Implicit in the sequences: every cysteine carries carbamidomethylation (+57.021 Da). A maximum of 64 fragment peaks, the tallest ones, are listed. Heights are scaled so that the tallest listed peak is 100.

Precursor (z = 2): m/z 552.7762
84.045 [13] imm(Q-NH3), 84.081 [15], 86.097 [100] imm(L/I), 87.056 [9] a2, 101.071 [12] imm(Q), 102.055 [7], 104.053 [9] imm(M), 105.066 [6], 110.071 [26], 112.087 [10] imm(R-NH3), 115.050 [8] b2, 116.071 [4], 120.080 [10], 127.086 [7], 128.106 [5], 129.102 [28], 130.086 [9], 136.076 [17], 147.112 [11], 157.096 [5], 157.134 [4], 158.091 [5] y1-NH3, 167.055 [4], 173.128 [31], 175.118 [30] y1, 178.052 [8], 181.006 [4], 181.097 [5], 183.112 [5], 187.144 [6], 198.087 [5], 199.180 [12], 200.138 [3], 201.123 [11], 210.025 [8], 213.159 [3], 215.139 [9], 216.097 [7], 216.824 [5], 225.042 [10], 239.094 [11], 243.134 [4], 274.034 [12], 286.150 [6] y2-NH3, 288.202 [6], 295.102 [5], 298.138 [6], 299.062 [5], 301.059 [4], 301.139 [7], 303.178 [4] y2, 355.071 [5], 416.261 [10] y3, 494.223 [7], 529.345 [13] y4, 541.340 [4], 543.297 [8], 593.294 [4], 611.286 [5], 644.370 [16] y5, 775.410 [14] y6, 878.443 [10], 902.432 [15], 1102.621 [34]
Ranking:
1. GGSQMDLLQR (99%)
Chemical formula: C44H77N15O16S | Cleavages seen: 7 of 9 | Source protein: Utrophin (Utrn, G3V7L1) | Protein positions: 1413-1422 | Organism: Rattus norvegicus | Observed mass: 1103.538 Da | Stretches of unproven order: S3-Q4

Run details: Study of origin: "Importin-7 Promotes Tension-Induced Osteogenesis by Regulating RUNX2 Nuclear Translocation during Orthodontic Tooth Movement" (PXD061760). The sample is from Rattus norvegicus. Sample details: material: bone marrow mesenchymal stem cells (lysate); pull-down: IgG control; extract: immunoprecipitate. Protease for the digest: trypsin. The instrument in this experiment was Q Exactive. Fragments with a clear isotope pattern were recalculated as singly charged ions.